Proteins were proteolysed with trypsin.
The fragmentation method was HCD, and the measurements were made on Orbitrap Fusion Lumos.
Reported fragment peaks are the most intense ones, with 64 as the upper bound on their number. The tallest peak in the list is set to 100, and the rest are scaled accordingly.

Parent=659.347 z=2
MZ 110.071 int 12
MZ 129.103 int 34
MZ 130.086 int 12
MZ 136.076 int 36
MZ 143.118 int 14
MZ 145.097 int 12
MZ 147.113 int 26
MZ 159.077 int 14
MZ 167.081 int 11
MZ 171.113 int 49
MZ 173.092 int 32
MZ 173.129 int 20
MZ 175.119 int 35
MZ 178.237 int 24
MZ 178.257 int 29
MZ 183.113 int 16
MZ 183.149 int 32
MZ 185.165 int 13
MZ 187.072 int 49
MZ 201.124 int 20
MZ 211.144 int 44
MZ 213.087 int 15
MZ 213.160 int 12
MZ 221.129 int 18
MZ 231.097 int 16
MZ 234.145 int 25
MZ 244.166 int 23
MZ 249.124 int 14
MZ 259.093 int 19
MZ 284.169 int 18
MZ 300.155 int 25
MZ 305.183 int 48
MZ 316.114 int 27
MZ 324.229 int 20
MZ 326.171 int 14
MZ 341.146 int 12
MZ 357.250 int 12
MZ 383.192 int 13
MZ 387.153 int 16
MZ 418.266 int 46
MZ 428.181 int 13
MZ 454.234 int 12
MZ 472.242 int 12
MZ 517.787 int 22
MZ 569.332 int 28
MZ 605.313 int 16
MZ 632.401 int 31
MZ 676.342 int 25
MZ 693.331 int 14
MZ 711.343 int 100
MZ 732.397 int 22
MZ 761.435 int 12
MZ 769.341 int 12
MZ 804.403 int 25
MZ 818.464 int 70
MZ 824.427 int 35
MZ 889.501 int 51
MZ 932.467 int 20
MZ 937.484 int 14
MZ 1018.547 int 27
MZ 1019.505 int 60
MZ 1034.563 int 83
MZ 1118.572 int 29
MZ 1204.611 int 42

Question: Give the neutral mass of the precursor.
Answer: 1316.679 Da = 2 × (m/z − 1.00728).

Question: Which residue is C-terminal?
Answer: Lysine, i.e. K.

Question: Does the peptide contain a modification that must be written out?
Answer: None to report.

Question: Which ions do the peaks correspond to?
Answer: 147.113 y1+ +K; 234.145 y2+ +S; 305.183 y3+ +A; 418.266 y4+ +I; 632.401 y6+ +TI; 761.435 y7+ +E; 818.464 y8+ +G; 889.501 y9+ +A; 1018.547 y10+ +E; 1204.611 y12+ +GE; 171.113 b2+ +IG; 300.155 b3+ +E; 129.103 y1-H2O+; 130.086 y1-NH3+; 769.341 b8-H2O+; 143.118 a2+; 316.114 internal GEE; 387.153 internal GEEA

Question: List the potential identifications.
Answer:
1) IGEEAGETIIASK [firm, 99%]
Looks chimeric with: VTVSQQAMAEVR (2+), giving 175.119 y1+; 201.124 b2+; 605.313 y5+; 676.342 y6+; 804.403 y7+; 932.467 y8+; 1118.572 y10+